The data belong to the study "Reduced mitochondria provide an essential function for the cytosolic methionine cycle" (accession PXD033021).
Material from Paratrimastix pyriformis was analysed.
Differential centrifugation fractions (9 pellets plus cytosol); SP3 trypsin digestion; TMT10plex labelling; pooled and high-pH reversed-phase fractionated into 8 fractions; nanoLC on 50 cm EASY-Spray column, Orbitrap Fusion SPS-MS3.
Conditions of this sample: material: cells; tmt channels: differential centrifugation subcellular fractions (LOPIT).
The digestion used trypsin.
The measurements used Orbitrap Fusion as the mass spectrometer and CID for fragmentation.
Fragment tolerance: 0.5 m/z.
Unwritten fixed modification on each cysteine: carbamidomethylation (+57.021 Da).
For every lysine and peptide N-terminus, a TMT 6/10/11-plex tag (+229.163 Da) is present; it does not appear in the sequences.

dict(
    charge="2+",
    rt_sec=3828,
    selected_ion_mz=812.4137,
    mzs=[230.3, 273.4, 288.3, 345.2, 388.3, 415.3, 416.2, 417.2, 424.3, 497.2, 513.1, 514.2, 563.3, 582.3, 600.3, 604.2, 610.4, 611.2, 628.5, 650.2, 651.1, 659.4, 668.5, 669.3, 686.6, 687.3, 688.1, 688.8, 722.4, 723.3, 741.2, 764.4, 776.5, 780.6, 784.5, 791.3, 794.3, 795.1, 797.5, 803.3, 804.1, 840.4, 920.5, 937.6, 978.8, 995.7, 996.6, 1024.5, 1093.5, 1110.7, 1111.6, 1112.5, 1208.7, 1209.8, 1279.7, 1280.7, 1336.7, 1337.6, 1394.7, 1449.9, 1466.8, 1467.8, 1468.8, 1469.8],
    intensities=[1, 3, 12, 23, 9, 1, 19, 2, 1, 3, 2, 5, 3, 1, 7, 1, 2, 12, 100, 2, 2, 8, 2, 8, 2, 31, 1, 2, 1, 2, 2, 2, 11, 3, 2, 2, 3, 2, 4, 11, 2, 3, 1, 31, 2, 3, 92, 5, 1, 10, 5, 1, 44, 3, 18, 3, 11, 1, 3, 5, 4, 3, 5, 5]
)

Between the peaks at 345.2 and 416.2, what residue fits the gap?
The spacing of 71.0 matches alanine (A), whose residue mass is 71.0.

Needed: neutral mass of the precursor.
1622.813 Da, obtained as 2 × (m/z − 1.00728).

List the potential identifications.
DAPSSPPDNPELR
Estimated confidence: high
Lower-ranked matches: none close

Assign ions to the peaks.
  288.3 y2+
  345.2 b1+
  388.3 a2+
  416.2 b2+
  417.2 b2+ M+1
  600.3 b4+
  610.4 y5-H2O+
  628.5 y5+
  659.4 a5+
  687.3 b5+
  784.5 b6+
  803.3 p-H2O++
  840.4 y7+
  937.6 y8+
  996.6 b8+
  1024.5 y9+
  1110.7 b9+
  1208.7 y11+
  1209.8 y11+ M+1
  1279.7 y12+
  1280.7 y12+ M+1
  1336.7 b11+
  1337.6 b11+ M+1
  1449.9 b12+

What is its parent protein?
Brefeldin A-inhibited guanine nucleotide-exchange protein 2 (PAPYR_459, A0ABQ8UZJ6), residues 453 to 465.

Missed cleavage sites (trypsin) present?
Zero.

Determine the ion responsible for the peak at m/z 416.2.
That peak, m/z 416.2, is b2+: the first 2 residues (DA), charge 1+.